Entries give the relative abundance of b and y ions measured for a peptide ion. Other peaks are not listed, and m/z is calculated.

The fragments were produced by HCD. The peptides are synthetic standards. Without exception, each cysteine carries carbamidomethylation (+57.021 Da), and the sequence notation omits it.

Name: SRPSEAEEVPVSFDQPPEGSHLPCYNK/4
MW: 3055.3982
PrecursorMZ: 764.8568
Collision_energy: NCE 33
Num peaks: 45
147.113 30 y1+
244.140 45 b2+
261.156 45 y2+
314.656 17 b6++
379.177 39 b7++
424.219 43 y3+
428.225 4 b4+
443.699 117 b8++
466.226 11 y7++
493.233 53 b9++
538.253 10 y9++
541.759 16 b10++
557.268 67 b5+
584.250 20 y4+
602.774 4 y10++
628.305 105 b6+
651.301 50 y11++
681.302 395 y5+
691.323 97 y18+++
699.827 415 y12++
724.346 8 y19+++
757.348 215 b7+
763.856 13 y13++
794.387 52 y6+
821.370 39 y14++
886.390 999 b8+
894.904 32 y15++
931.445 34 y7+
938.420 131 y16++
938.429 131 y25+++
985.458 465 b9+
987.954 32 y17++
1018.477 20 y8+
1036.481 127 y18++
1075.499 44 y9+
1181.580 21 b11+
1204.542 19 y10+
1250.576 15 y22++
1268.612 7 b12+
1301.594 109 y11+
1398.632 315 b25++
1398.647 315 y12+
1526.706 11 y13+
1530.707 6 b14+
1641.733 19 y14+

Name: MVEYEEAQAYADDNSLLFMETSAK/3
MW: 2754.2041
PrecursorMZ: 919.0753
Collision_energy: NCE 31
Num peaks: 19
147.113 999 y1+
218.150 234 y2+
231.116 457 b2+
305.182 253 y3+
360.159 620 b3+
406.230 529 y4+
535.272 349 y5+
666.313 619 y6+
781.307 104 b6+
813.381 975 y7+
852.344 181 b7+
926.465 941 y8+
980.403 106 b8+
1039.549 278 y9+
1051.440 266 b9+
1126.581 174 y10+
1214.503 32 b10+
1470.678 34 y13+
1541.715 255 y14+

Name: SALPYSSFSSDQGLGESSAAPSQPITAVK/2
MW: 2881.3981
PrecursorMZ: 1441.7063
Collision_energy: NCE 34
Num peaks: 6
147.113 137 y1+
418.266 208 y4+
628.403 981 y6+
940.546 999 y9+
1011.583 286 y10+
1256.684 196 y13+

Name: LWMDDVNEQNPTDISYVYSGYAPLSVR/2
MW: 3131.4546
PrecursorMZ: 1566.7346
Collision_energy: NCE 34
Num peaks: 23
175.119 270 y1+
274.187 70 y2+
300.171 317 b2+
361.219 281 y3+
546.238 60 b4+
571.356 978 y5+
642.393 457 y6+
661.265 110 b5+
760.333 89 b6+
805.457 123 y7+
862.478 308 y8+
949.510 493 y9+
1003.419 106 b8+
1112.573 999 y10+
1131.478 100 b9+
1211.642 428 y11+
1245.521 93 b10+
1374.705 305 y12+
1461.737 861 y13+
1574.821 337 y14+
1689.848 154 y15+
1790.896 68 y16+
1887.949 573 y17+

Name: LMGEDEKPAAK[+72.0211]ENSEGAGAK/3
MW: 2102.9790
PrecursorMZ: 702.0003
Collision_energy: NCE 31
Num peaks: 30
147.113 110 y1+
245.132 408 b2+
275.171 165 y3+
302.153 118 b3+
310.156 13 y7++
346.208 50 y4+
367.177 8 y8++
403.230 150 y5+
531.757 43 y10++
532.273 124 y6+
546.223 45 b5+
619.305 106 y7+
651.320 146 y13++
675.265 14 b6+
715.368 233 y14++
733.348 207 y8+
779.889 188 y15++
803.360 6 b7+
837.402 88 y16++
862.390 249 y9+
900.413 29 b8+
901.924 101 y17++
930.435 999 y18++
971.450 3 b9+
995.955 302 y19++
1042.487 6 b10+
1062.506 64 y10+
1133.543 77 y11+
1204.580 62 y12+
1301.633 638 y13+

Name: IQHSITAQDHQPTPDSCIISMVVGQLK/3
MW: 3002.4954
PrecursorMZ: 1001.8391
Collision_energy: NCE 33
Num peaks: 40
147.113 247 y1+
242.150 343 b2+
260.197 401 y2+
379.209 929 b3+
388.255 71 y3+
445.277 999 y4+
466.241 323 b4+
544.345 648 y5+
566.281 231 b10++
579.325 158 b5+
630.310 399 b11++
643.414 324 y6+
680.373 109 b6+
729.360 121 b13++
751.410 69 b7+
773.902 250 y14++
774.454 85 y7+
835.400 61 b15++
861.486 892 y8+
872.952 95 y16++
879.468 84 b8+
958.931 132 b17++
974.570 645 y9+
994.495 267 b9+
1005.511 78 y18++
1015.473 227 b18++
1072.016 103 b19++
1087.654 280 y10+
1131.554 299 b10+
1213.096 225 y22++
1247.685 125 y11+
1259.613 381 b11+
1269.638 134 y23++
1313.154 288 y24++
1334.717 324 y12+
1372.660 68 b25++
1381.684 226 y25++
1449.744 99 y13+
1546.797 787 y14+
1744.897 879 y16+

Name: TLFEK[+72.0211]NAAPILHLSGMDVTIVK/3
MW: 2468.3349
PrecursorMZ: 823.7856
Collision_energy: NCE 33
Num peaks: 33
147.113 397 y1+
215.139 999 b2+
246.181 390 y2+
359.265 117 y3+
362.207 203 b3+
460.313 163 y4+
491.250 102 b4+
559.381 204 y5+
600.326 173 y11++
656.868 145 y12++
674.408 54 y6+
691.366 46 b5+
761.937 563 y14++
797.455 255 y15++
805.449 25 y7+
832.974 165 y16++
862.470 185 y8+
876.446 63 b7+
889.995 304 y17++
898.474 20 b16++
947.483 57 b8+
949.502 675 y9+
990.053 212 y18++
1054.575 126 y19++
1062.586 525 y10+
1128.109 94 y20++
1199.645 552 y11+
1312.729 208 y12+
1425.813 55 y13+
1522.866 536 y14+
1593.903 94 y15+
1664.940 24 y16+
1778.983 22 y17+

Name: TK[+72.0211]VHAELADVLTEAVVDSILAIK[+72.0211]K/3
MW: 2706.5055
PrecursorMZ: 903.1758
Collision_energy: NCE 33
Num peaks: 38
147.113 23 y1+
201.123 39 b3++
302.171 13 b2+
347.229 108 y2+
369.693 2 b6++
401.239 7 b3+
426.235 7 b7++
460.313 46 y3+
461.753 5 b8++
519.267 109 b9++
531.350 72 y4+
568.801 65 b10++
625.343 999 b11++
644.434 40 y5+
675.867 42 b12++
738.378 26 b6+
740.388 17 b13++
757.518 15 y6+
775.907 32 b14++
825.441 14 b15++
844.550 28 y7+
851.462 34 b7+
922.499 30 b8+
932.489 4 b17++
959.577 59 y8+
1032.547 3 b19++
1037.526 139 b9+
1058.646 76 y9+
1136.595 96 b10+
1157.714 34 y10+
1228.751 21 y11+
1249.679 42 b11+
1303.736 11 y23++
1350.726 7 b12+
1357.794 7 y12+
1458.841 12 y13+
1479.769 4 b13+
1550.806 7 b14+

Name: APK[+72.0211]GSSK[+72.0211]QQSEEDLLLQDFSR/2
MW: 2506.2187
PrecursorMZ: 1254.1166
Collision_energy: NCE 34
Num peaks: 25
169.097 175 b2+
175.119 475 y1+
262.151 206 y2+
369.213 999 b3+
409.219 752 y3+
426.235 278 b4+
513.267 143 b5+
524.246 367 y4+
652.305 666 y5+
765.389 828 y6+
800.415 200 b7+
878.473 308 y7+
928.468 170 b16++
928.473 170 b8+
991.557 549 y8+
1056.532 141 b9+
1106.584 252 y9+
1218.598 188 y20++
1235.627 227 y10+
1364.669 204 y11+
1451.701 599 y12+
1579.760 270 y13+
1707.818 236 y14+
1907.935 93 y15+
1994.967 80 y16+

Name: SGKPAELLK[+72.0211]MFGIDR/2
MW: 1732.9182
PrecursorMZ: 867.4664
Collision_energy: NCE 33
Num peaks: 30
145.061 10 b2+
175.119 156 y1+
273.156 98 b3+
290.146 40 y2+
370.208 50 b4+
403.230 16 y3+
441.246 40 b5+
460.251 111 y4+
526.284 8 y8++
570.288 65 b6+
607.320 136 y5+
683.372 59 b7+
722.897 9 b13++
731.392 87 y12++
738.360 235 y6+
795.440 64 y13++
796.456 53 b8+
823.950 4 y14++
938.476 293 y7+
996.572 24 b9+
1051.560 303 y8+
1127.613 15 b10+
1164.645 260 y9+
1274.681 5 b11+
1293.687 191 y10+
1331.703 5 b12+
1364.724 168 y11+
1444.787 27 b13+
1461.777 999 y12+
1559.814 8 b14+

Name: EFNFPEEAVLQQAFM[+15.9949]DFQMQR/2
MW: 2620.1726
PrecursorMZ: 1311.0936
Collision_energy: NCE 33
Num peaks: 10
175.119 972 y1+
277.118 447 b2+
303.178 290 y2+
391.161 999 b3+
709.345 696 y5+
971.407 290 y7+
1189.513 376 y9+
1317.571 427 y10+
1445.630 404 y11+
1558.714 735 y12+

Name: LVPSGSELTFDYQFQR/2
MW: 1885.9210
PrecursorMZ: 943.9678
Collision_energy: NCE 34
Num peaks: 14
175.119 999 y1+
213.160 95 b2+
310.213 120 b3+
397.245 201 b4+
450.246 86 y3+
741.368 403 y5+
837.892 187 y14++
856.395 101 y6+
1003.463 336 y7+
1104.511 391 y8+
1217.595 263 y9+
1433.670 138 y11+
1490.691 164 y12+
1577.723 138 y13+